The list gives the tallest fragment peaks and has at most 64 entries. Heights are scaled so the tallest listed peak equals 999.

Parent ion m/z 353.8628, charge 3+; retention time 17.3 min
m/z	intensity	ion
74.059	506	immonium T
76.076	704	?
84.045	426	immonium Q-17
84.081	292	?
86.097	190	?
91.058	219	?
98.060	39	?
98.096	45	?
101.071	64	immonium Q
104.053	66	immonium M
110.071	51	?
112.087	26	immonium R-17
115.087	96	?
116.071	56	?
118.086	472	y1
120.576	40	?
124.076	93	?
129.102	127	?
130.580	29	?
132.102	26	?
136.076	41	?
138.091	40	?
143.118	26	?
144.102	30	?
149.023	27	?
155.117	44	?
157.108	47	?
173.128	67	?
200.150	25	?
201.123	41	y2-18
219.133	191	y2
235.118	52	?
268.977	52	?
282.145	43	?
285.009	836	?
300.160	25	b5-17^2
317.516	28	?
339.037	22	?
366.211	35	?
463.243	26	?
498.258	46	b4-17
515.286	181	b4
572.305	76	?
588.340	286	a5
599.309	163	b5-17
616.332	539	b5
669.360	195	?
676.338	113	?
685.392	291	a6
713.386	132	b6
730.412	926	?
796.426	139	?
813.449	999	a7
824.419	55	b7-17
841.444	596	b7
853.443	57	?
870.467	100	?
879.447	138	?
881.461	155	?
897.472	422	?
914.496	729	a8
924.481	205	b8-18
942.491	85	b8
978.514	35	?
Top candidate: RMARTPQTV
ID confidence: almost certain, 99%
PTMs: none
Elemental formula: C43H78N16O13S
Precursor error: +1.0 ppm
Explained intensity: 51%
Bond coverage: 5 of 8
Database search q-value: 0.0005
Protein's organism: Homo sapiens
Observed mass: 1058.567 Da
Residues whose order the peaks leave open: R1-R4

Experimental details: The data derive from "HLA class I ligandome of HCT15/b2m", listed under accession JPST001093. The sample analysed here came from Homo sapiens. The peptides went into the measurement without being digested by a protease. What were the spectra measured on? Q Exactive.